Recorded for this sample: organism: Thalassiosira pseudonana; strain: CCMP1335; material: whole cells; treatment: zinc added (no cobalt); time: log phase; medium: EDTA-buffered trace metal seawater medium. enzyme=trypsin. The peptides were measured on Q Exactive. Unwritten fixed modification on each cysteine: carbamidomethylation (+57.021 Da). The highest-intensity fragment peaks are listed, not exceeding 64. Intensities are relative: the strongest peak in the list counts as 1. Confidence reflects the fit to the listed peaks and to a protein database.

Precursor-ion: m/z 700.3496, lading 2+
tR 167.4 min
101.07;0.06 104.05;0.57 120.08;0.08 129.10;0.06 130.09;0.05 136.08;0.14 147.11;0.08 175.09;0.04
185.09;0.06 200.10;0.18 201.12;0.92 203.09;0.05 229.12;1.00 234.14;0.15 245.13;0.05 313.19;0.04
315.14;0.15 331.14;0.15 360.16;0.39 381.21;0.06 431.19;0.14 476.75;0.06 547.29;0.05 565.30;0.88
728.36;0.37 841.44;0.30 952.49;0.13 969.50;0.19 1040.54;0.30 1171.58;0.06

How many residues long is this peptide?
Residues: 12.

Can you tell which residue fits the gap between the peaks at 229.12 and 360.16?
The match is methionine (M): gap 131.04, residue mass 131.04.

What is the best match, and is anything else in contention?
#1 DLMAQLYPSFSK | 0.99

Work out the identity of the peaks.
[(101.07, "imm(Q)"), (104.05, "imm(M)"), (120.08, "imm(F)"), (129.10, "y1-H2O"), (130.09, "y1-NH3"), (136.08, "imm(Y)"), (147.11, "y1"), (175.09, "internal MA-CO"), (185.09, "internal PS"), (200.10, "internal AQ"), (201.12, "a2"), (203.09, "internal MA"), (229.12, "b2"), (234.14, "y2"), (245.13, "internal LM"), (313.19, "internal AQL"), (331.14, "internal MAQ"), (360.16, "b3"), (381.21, "y3"), (431.19, "b4"), (476.75, "y8-NH3²⁺"), (547.29, "y5-H2O"), (565.30, "y5"), (728.36, "y6"), (841.44, "y7"), (969.50, "y8"), (1040.54, "y9"), (1171.58, "y10")]

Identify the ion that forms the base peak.
What appears at m/z 229.12 is b2, namely the first 2 residues (DL), charge 1+.

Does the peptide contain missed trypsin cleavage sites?
It has none.

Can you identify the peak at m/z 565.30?
The ion y5 accounts for m/z 565.30: the last 5 residues (PSFSK), charge 1+.

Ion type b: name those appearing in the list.
b2, b3 and b4.